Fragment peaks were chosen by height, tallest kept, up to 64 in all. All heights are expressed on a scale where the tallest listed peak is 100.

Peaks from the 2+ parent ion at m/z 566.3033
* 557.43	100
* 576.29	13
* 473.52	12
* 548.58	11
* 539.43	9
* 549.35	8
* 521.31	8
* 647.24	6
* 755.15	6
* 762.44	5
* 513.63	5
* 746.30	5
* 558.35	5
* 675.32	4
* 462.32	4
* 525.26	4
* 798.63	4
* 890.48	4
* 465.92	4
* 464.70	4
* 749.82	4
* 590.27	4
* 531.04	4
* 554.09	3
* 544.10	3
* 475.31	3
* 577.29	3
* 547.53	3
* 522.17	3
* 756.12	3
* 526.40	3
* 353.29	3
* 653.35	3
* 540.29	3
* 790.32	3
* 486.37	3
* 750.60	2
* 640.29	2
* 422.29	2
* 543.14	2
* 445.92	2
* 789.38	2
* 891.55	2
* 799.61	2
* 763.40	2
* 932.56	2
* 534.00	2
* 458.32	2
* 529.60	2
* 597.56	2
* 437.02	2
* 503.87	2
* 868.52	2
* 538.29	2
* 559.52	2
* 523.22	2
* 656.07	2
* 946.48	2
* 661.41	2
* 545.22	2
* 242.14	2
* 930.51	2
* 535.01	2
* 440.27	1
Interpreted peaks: 557.43 is precursor-H2O 2+, 576.29 is y5, 539.43 is b5-NH3, 762.44 is y7, 675.32 is y6, 890.48 is y8, 475.31 is y4, 577.29 is y5 M+1, 353.29 is b3-NH3, 540.29 is b5-NH3 M+1, 640.29 is b6-NH3, 891.55 is y8 M+1, 763.40 is y7 M+1
Peptide: QIQSVTNDVK, 99%
Modifications: none | Calculated mass: 1130.5932 Da | Error: -1.0 ppm | Bonds covered: 5 of 9 | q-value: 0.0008

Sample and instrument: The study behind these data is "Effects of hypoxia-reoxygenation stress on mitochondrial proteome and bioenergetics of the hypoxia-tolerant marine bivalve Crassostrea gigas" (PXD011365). The biological source of the sample is Magallana gigas. Recorded for this sample: material: gill mitochondria; extract: phosphoprotein-enriched mitochondrial proteins. The protease used was trypsin. Fragment m/z values are accurate only to about 0.5.